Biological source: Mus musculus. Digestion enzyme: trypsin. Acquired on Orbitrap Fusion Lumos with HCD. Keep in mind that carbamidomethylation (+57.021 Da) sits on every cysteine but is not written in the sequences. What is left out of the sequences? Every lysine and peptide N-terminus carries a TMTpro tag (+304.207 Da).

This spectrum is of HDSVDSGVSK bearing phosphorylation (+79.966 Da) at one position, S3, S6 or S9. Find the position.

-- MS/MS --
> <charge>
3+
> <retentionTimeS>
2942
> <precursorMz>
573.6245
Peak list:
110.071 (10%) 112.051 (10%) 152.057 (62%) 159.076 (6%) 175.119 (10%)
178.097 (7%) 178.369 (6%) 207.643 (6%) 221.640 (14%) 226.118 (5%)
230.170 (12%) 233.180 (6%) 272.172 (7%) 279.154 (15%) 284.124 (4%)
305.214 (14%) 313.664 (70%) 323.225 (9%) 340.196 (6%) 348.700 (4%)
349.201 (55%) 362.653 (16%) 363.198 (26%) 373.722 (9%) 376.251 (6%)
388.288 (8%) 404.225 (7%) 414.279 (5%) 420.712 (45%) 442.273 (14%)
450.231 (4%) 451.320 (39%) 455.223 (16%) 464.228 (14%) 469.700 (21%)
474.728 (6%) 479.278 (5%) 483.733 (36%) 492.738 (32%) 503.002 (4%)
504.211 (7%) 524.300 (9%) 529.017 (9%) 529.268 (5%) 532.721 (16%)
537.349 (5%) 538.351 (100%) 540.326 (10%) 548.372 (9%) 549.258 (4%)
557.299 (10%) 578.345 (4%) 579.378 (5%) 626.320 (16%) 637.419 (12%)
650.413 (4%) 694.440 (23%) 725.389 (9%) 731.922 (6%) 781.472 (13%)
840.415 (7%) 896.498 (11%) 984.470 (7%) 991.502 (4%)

Localized to S3: HDS(+79.97)VDSGVSK. The evidence from b3²⁺ at 362.653, b5²⁺ at 469.700 and y5 at 781.472 fits S3 and not S6. S3 accounts for b5²⁺ at 469.700, y2 at 538.351 and y4 at 694.440, which S9 cannot do.

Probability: 99%
Marked peaks:
- 110.071: immonium H
- 221.640: b1²⁺
- 279.154: b2²⁺
- 305.214: tag ion
- 313.664: b3-H3PO4²⁺
- 362.653: b3²⁺
- 363.198: b4-H3PO4²⁺
- 414.279: a1
- 420.712: b5-H3PO4²⁺
- 442.273: b1
- 451.320: y1
- 464.228: b6-H3PO4²⁺
- 469.700: b5²⁺
- 492.738: b7-H3PO4²⁺
- 504.211: b6-H2O²⁺
- 532.721: b7-H2O²⁺
- 538.351: y2
- 557.299: b2
- 626.320: b3-H3PO4
- 637.419: y3
- 694.440: y4
- 725.389: b4-H3PO4
- 781.472: y5
- 840.415: b5-H3PO4
- 896.498: y6
- 984.470: b7-H3PO4